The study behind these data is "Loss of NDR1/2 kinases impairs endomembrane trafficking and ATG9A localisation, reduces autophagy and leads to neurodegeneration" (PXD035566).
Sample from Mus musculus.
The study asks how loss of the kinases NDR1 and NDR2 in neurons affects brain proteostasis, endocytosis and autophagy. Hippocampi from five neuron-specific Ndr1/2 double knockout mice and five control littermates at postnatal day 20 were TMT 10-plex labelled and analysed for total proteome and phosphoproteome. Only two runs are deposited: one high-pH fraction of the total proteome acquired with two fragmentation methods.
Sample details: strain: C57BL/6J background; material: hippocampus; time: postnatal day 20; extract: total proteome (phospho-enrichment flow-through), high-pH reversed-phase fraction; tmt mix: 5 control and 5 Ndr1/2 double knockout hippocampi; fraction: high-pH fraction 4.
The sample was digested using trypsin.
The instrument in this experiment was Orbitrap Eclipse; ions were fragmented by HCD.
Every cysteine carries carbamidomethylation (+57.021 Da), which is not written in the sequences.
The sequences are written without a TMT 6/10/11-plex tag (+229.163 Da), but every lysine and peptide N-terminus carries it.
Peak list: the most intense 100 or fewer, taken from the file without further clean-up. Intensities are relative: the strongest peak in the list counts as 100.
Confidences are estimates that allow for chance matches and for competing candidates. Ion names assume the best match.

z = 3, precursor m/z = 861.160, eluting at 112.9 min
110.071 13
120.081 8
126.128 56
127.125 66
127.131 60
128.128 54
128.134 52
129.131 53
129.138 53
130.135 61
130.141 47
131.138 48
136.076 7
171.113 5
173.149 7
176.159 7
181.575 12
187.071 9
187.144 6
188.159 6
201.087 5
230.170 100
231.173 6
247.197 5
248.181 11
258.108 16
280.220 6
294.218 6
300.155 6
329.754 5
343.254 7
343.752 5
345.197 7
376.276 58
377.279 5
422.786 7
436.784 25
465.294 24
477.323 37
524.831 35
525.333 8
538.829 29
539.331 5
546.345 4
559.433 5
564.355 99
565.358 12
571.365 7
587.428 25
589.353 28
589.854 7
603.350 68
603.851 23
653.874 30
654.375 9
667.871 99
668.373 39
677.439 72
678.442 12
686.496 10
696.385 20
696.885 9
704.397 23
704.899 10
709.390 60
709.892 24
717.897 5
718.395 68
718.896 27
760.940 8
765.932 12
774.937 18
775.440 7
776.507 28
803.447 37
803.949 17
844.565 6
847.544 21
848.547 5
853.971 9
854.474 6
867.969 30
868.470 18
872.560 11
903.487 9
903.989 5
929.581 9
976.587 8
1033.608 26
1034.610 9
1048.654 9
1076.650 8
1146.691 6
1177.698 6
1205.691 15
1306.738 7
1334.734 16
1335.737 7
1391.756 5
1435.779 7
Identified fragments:
376.276 → y1 +K
477.323 → y2 +T
564.355 → y3 +S
677.439 → y4 +I
776.507 → y5 +V
847.544 → y6 +A
976.587 → y7 +E
1033.608 → y8 +G
1146.691 → y9 +L
587.428 → b1 +K
294.218 → b1 2+
686.496 → b2 +V
872.560 → b4 +GE
436.784 → b4 2+
929.581 → b5 +G
465.294 → b5 2+
1076.650 → b6 +F
538.829 → b6 2+
1205.691 → b7 +E
603.350 → b7 2+
1334.734 → b8 +E
667.871 → b8 2+
1435.779 → b9 +T
718.395 → b9 2+
774.937 → b10 2+ +L
803.447 → b11 2+ +G
867.969 → b12 2+ +E
903.487 → b13 2+ +A
546.345 → y3-H2O
709.390 → b9-H2O 2+
765.932 → b10-H2O 2+
559.433 → a1
844.565 → a4
1048.654 → a6
1177.698 → a7
1306.738 → a8
171.113 → internal LG
187.071 → internal GE
201.087 → internal EA
258.108 → internal GEA
300.155 → internal LGE
120.081 → F immonium
230.170 → cleaved tag
126.128 → reporter ion
127.125 → reporter ion
127.131 → reporter ion
128.128 → reporter ion
128.134 → reporter ion
129.131 → reporter ion
129.138 → reporter ion
130.135 → reporter ion
130.141 → reporter ion
131.138 → reporter ion
231.173 → cleaved tag 13C
377.279 → y1 13C
539.331 → b6 2+ 13C
565.358 → y3 13C
603.851 → b7 2+ 13C
668.373 → b8 2+ 13C
678.442 → y4 13C
709.892 → b9-H2O 2+ 13C
718.896 → b9 2+ 13C
775.440 → b10 2+ 13C
803.949 → b11 2+ 13C
848.547 → y6 13C
868.470 → b12 2+ 13C
903.989 → b13 2+ 13C
1034.610 → y8 13C
1335.737 → b8 13C
Proposed sequence: KVGEGFEETLGEAVISTK (65%); or KVGEGFEETLGEAVLSTK (30%)
I/L variants: identical fragment masses.
Neutral mass: 2580.458 Da